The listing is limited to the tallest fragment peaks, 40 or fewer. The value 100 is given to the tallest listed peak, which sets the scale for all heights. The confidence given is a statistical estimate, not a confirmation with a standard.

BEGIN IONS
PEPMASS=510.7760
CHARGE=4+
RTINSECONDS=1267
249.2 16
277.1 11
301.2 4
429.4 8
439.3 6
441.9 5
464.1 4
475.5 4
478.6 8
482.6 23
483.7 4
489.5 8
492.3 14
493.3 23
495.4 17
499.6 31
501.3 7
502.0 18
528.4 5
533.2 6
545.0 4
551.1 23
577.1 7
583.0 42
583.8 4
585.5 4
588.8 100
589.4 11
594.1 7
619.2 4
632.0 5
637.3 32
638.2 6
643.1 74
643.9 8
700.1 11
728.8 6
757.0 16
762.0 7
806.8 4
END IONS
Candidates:
1. IYIKDENVHTNANVK[Carbamidomethyl]PK	less likely, 30%
2. IYIKDENVHTNANVKPK[Carbamidomethyl]	less likely, 25%
3. IYIKDENVH[Carbamidomethyl]TNANVKPK	less likely, 5%
Too few site-determining ions to place the modification firmly.
Observed mass: 2039.075 Da
Matched peaks (first sequence):
  249.2 a2
  277.1 b2
  429.4 y3
  501.3 b4-NH3
  528.4 y4
  533.2 y9²⁺
  551.1 y14³⁺
  583.0 y10²⁺
  588.8 y15³⁺
  643.1 y16³⁺
  700.1 b12²⁺
  757.0 b13²⁺
  762.0 y13²⁺

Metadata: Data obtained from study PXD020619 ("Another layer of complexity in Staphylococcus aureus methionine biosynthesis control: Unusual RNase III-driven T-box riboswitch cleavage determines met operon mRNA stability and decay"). Species: Staphylococcus aureus subsp. aureus str. Newman. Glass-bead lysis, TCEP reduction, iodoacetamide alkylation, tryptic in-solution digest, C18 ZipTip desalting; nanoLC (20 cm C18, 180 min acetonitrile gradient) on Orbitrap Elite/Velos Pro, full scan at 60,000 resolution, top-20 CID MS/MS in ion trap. Sample details: strain: Newman; material: cells; medium: chemically defined medium without methionine; treatment: methionine addition after methionine deprivation; dose: 10 mM methionine; time: 240 min after methionine addition; method: Orbitrap Elite, label-free. The digesting enzyme was trypsin. Precursor fragmentation: CID. Fragment masses are of low resolution, good to about 0.5 m/z.